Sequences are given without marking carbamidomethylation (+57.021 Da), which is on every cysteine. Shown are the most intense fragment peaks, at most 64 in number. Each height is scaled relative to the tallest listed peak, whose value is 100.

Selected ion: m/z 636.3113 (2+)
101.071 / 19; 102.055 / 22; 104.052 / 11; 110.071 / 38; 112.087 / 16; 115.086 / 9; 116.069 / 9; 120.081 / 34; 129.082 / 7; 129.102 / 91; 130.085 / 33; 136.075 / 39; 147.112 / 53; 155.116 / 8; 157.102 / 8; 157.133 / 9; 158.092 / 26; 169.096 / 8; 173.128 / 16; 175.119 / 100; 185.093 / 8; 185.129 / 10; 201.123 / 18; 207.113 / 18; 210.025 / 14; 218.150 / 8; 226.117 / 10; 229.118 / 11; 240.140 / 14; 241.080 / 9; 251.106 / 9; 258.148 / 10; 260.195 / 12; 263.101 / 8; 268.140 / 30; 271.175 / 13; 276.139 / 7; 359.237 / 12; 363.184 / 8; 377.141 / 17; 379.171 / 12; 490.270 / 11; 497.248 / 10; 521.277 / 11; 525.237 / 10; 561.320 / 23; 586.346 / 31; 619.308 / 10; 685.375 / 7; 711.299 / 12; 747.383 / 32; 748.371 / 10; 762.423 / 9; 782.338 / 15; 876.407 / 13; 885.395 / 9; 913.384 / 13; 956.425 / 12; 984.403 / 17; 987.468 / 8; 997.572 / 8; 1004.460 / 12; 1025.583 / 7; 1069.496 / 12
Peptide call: [Gln->pyro-Glu]-QRQEGEAMALR - firm, 99%
Formula: C51H86N18O18S | Monoisotopic mass: 1270.6088 Da | Error: -0.6 ppm | Share of listed intensity explained: 41% | Backbone bonds with an ion: 8 of 10 | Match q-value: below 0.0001 | Source protein: Rootletin (Crocc, Q8CJ40) | Position in protein: 1814-1824 | Measured neutral mass: 1270.608 Da | Order not shown by the fragments: Q1-R2, G5-E6
Assigned peaks:
ion	m/z
y(1) +R	175.119
y(3) +AL	359.237
y(4) +M	490.270
y(5) +A	561.320
y(7) +GE	747.383
y(8) +E	876.407
y(9) +Q	1004.460
b(2) +[Gln->pyro-Glu]-QR	268.140
b(4) +QE	525.237
b(6) +GE	711.299
b(7) +A	782.338
b(8) +M	913.384
b(9) +A	984.403
y(1)-NH3	158.092
y(2)-NH3	271.175
y(9)-NH3	987.468
b(3)-NH3	379.171
a(2)	240.140
a(9)	956.425
imm. Q	101.071
imm. E	102.055
imm. M	104.052
imm. R-NH3	112.087

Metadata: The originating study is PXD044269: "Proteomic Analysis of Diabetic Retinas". organism=Mus musculus. For digestion, trypsin was used. Mass spectrometer: LTQ Orbitrap Velos. Fragmentation method: HCD.